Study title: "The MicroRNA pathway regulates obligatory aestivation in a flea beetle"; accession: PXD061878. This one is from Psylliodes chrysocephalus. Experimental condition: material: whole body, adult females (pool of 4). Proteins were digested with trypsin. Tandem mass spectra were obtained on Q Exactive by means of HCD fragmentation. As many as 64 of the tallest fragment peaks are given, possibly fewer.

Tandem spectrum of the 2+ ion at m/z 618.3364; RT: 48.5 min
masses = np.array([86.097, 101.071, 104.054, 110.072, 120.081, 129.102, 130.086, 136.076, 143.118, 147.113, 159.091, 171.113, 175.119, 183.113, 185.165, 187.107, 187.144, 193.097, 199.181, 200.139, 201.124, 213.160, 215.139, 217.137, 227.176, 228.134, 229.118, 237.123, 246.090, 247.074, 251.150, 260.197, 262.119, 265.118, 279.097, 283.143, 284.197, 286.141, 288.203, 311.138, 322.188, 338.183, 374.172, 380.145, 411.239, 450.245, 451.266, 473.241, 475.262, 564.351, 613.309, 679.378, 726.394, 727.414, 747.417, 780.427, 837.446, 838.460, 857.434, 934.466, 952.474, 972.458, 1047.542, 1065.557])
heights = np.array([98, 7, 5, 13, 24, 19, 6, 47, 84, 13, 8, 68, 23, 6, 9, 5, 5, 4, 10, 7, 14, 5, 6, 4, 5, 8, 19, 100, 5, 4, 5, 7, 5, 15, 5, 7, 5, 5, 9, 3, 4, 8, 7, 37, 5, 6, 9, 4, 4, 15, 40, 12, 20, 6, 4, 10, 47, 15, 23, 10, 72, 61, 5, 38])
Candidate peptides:
#1 AVIDGTDILYR [99%]
Formula: C55H90N14O18
Error: +2.0 ppm
Share of listed intensity explained: 53%
Bonds covered: 9 of 10
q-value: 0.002
Organism: Psylliodes chrysocephalus
Termini: one end was not made by the enzyme
Peaks accounted for: imm(L/I) (86.10), a2+ (143.12), y8+ (952.47), b2+ (171.11), y7+ (837.45), imm(Y) (136.08), y9+ (1065.56), y1+ (175.12), int(ID) (229.12), y4+ (564.35), int(ID-CO) (201.12), y5+ (679.38), int(IL-CO) (199.18), y6+ (780.43), y8-H2O+ (934.47), int(VI-CO) (185.17), y3+ (451.27), y2+ (338.18), int(IDG) (286.14), int(IL) (227.18), int(VI) (213.16), b3+ (284.20), y9-H2O+ (1047.54)